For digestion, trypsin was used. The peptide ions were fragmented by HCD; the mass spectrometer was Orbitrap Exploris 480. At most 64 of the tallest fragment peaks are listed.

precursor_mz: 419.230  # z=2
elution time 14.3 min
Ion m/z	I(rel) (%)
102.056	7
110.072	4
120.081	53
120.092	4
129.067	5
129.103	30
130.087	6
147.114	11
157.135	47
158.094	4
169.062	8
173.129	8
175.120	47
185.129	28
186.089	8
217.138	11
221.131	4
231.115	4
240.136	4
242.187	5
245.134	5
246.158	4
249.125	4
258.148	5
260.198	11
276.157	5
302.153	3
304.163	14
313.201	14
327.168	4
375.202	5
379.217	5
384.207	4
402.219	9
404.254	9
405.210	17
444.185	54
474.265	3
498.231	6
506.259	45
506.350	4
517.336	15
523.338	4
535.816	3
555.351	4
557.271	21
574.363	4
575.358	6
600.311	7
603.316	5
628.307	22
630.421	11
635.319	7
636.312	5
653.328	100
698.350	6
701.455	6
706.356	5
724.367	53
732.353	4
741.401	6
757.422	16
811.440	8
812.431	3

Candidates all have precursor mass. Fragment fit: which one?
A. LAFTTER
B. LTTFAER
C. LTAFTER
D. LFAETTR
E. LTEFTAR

Choice A, LAFTTER. b and y ions matched in the spectrum: 8 for A, 4 for B, 4 for C, 3 for D and 3 for E.

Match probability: 99%
Ion assignments: 102.06 = imm E; 120.08 = imm F; 157.14 = a(2); 158.09 = y(1)-NH3; 175.12 = y(1); 185.13 = b(2); 221.13 = internal-FT-CO; 231.12 = internal-FT-H2O; 249.13 = internal-FT; 304.16 = y(2); 327.17 = y(5)++; 405.21 = y(3); 506.26 = y(4); 635.32 = y(5)-H2O; 653.33 = y(5); 706.36 = y(6)-H2O; 724.37 = y(6)
Probably co-isolated: RGDDLALLKEK (3+, m/z 419.91): 147.11 = y(1); 276.16 = y(2); 404.25 = y(3); 444.19 = b(4); 517.34 = y(4); 557.27 = b(5); 628.31 = b(6); 630.42 = y(5); 701.46 = y(6)